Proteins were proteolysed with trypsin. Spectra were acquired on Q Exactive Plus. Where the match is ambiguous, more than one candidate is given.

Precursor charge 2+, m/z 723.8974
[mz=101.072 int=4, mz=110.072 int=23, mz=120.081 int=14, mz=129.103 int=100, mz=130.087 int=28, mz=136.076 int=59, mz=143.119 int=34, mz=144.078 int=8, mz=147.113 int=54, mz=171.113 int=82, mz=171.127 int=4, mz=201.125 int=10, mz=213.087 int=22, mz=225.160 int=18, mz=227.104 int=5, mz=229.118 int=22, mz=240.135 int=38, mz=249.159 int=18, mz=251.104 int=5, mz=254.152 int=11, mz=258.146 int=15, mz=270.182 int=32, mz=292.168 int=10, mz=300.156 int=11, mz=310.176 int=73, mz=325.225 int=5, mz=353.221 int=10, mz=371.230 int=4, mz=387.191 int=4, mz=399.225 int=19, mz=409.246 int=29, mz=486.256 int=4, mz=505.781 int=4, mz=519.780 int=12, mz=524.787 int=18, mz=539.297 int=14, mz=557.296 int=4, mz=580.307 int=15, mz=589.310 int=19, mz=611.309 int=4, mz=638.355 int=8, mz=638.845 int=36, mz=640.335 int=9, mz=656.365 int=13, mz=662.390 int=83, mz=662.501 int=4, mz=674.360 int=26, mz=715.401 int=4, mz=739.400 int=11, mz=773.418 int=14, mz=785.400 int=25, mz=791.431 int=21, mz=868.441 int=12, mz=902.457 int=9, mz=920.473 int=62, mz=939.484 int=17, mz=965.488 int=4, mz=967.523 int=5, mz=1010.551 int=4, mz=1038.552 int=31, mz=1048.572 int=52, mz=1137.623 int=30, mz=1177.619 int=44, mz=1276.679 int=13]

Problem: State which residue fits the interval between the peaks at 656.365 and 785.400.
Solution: gap=129.035; residue=glutamate (E); residue mass=129.043

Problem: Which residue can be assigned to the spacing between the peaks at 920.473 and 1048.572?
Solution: Delta = 128.099; match: lysine (K) (residue mass 128.095).

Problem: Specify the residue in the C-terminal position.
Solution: Lysine, K.

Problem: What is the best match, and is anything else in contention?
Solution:
1. VAVEKEEPGVVYK (confidence 99%)

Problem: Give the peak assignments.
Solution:
129.103: y(1)-H2O
130.087: y(1)-NH3
136.076: imm Y
143.119: a(2)
147.113: y(1)
171.113: b(2)
201.125: int(VE-CO)
227.104: int(EP)
229.118: int(VE)
240.135: int(EK-H2O)
254.152: int(PGV)
258.146: int(EK)
270.182: b(3)
292.168: y(2)-H2O
300.156: int(AVE)
310.176: y(2)
353.221: int(PGVV)
371.230: a(4)
387.191: int(EKE)
399.225: b(4)
409.246: y(3)
486.256: int(VEKE)
519.780: b(10) 2+
524.787: y(9) 2+
580.307: y(10)-H2O 2+
589.310: y(10) 2+
638.355: b(6)-H2O
638.845: y(11) 2+
656.365: b(6)
662.390: y(6)
674.360: y(12) 2+
773.418: y(7)-H2O
785.400: b(7)
791.431: y(7)
902.457: y(8)-H2O
920.473: y(8)
939.484: b(9)
1010.551: a(10)
1038.552: b(10)
1048.572: y(9)
1137.623: b(11)
1177.619: y(10)
1276.679: y(11)

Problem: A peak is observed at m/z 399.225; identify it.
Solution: The peak at m/z 399.225 belongs to b(4), i.e. the first 4 residues (VAVE), charge 1+.

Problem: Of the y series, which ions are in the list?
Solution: y1, y2, y3, y6, y7, y8, y9, y10, y11 and y12.